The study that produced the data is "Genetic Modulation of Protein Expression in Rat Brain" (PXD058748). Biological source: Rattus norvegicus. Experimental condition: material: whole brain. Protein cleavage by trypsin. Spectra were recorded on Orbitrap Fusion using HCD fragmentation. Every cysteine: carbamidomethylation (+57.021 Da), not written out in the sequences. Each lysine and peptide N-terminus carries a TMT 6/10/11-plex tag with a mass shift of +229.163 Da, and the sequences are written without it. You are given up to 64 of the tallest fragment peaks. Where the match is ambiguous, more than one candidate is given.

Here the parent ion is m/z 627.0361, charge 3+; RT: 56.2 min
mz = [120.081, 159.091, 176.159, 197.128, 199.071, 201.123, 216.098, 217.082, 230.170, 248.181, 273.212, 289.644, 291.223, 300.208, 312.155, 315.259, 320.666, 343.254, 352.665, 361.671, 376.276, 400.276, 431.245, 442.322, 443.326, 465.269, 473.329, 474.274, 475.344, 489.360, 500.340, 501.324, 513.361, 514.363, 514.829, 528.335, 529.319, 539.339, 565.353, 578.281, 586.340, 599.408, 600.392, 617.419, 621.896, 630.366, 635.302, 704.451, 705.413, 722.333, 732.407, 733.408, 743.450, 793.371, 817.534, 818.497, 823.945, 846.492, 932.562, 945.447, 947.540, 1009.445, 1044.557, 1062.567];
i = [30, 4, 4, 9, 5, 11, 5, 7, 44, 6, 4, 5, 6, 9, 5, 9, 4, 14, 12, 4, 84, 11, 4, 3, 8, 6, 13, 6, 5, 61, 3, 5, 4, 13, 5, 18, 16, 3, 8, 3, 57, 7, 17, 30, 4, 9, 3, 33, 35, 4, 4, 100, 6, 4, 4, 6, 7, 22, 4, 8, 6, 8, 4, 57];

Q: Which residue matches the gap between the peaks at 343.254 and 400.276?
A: Peak-to-peak difference 57.022; matches glycine (G), residue mass 57.021.

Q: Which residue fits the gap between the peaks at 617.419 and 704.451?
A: That is a gap of 87.032, so it matches serine (S) (residue mass 87.032).

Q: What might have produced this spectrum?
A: IGEGFLTDLSQLK - 99%

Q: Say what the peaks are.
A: 120.081 Imm-F; 199.071 internal TD-H2O; 201.123 internal LS; 216.098 internal SQ; 217.082 internal TD; 230.170 intact tag; 315.259 a1; 343.254 b1; 376.276 y1; 400.276 b2; 489.360 y2; 501.324 a3; 529.319 b3; 586.340 b4; 599.408 y3-H2O; 600.392 y3-NH3; 617.419 y3; 704.451 y4; 705.413 a5; 733.408 b5; 817.534 y5; 818.497 a6; 846.492 b6; 932.562 y6; 947.540 b7; 1044.557 b8-H2O; 1062.567 b8

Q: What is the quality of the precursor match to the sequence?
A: The calculated value is m/z 627.0362, and the resulting error is -0.2 ppm.

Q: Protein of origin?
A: Glycogen phosphorylase, brain form (Pygb, P53534), residues 508 to 520.

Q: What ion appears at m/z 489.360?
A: Peak m/z 489.360 -> y2: the last 2 residues (LK), charge 1+.